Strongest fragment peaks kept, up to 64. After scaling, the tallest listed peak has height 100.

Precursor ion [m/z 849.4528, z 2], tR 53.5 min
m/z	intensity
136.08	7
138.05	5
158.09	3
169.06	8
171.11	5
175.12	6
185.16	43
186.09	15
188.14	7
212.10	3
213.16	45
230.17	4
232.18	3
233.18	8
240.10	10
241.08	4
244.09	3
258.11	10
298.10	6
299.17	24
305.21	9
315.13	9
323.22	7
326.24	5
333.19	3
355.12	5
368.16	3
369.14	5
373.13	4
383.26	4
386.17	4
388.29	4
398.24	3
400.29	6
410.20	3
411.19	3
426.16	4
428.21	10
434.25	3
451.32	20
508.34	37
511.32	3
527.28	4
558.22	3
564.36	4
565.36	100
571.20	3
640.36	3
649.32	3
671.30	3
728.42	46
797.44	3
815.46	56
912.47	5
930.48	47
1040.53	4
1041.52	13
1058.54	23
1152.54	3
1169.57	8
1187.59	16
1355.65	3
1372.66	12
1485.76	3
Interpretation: IVLGQEQDSYGGK[+304.2071] 99%
Chemical formula: C68[13C]7H121N17[15N]2O25; Theoretical neutral mass: 1696.8957 Da; Bond coverage: 11 of 12; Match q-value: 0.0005; Organism: Homo sapiens; Neutral mass: 1696.891 Da; Order not fixed by the main ion series: I1-V2
Peak labels:
136.08 → Imm-Y
158.09 → internal-GQ-CO
171.11 → internal-LG
185.16 → a2
186.09 → internal-GQ
213.16 → b2
240.10 → internal-QE-H2O
244.09 → internal-QD
258.11 → internal-QE
299.17 → internal-LGQ
305.21 → cleaved tag
315.13 → internal-GQE
326.24 → b3
355.12 → internal-EQD-H2O
368.16 → internal-QEQ-H2O
373.13 → internal-EQD
383.26 → b4
386.17 → internal-QEQ
398.24 → internal-VLGQ
428.21 → internal-LGQE
451.32 → y1
508.34 → y2
511.32 → b5
565.36 → y3
640.36 → b6
649.32 → y9-H2O 2+
728.42 → y4
797.44 → y5-H2O
815.46 → y5
912.47 → y6-H2O
930.48 → y6
1040.53 → y7-H2O
1041.52 → y7-NH3
1058.54 → y7
1169.57 → y8-H2O
1187.59 → y8
1355.65 → y10-NH3
1372.66 → y10
1485.76 → y11

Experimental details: The sample was sourced from Homo sapiens. The peptides result from digestion with trypsin. Instrument: Orbitrap Exploris 480, HCD.